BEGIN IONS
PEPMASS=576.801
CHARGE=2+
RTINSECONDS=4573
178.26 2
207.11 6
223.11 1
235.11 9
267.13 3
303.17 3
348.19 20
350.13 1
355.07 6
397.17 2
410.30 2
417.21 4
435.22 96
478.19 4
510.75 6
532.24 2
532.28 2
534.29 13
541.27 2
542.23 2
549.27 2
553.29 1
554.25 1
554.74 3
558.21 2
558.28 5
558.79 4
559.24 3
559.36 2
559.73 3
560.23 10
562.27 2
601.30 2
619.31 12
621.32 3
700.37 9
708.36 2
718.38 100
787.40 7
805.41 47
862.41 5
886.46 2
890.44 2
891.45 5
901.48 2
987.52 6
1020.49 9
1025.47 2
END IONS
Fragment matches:
  267.13 y_2 +TF
  435.22 y_4 +PA
  534.29 y_5 +V
  621.32 y_6 +S
  708.36 y_7 +S
  805.41 y_8 +P
  235.11 b_2 +SF
  348.19 b_3 +I
  532.28 b_5 +PS
  619.31 b_6 +S
  718.38 b_7 +V
  886.46 b_9 +PA
  987.52 b_10 +T
  417.21 y_4-H2O
  787.40 y_8-H2O
  601.30 b_6-H2O
  700.37 b_7-H2O
  207.11 a_2
Peptide matches:
1. SFIPSSVPATF - 99%
Molecular formula: C55H81N11O16
Calculated mass: 1151.5863 Da
Backbone bonds with an ion: 8 of 10
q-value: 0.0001
Taxon: Homo sapiens
Neutral mass: 1151.587 Da

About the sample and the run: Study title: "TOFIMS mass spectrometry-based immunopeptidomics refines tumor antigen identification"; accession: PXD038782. The origin of the sample is Homo sapiens. The sample: extract: HLA ligand immunoaffinity purification; method: Orbitrap Fusion Lumos DDA. Protease: none. Peptides were fragmented with CID.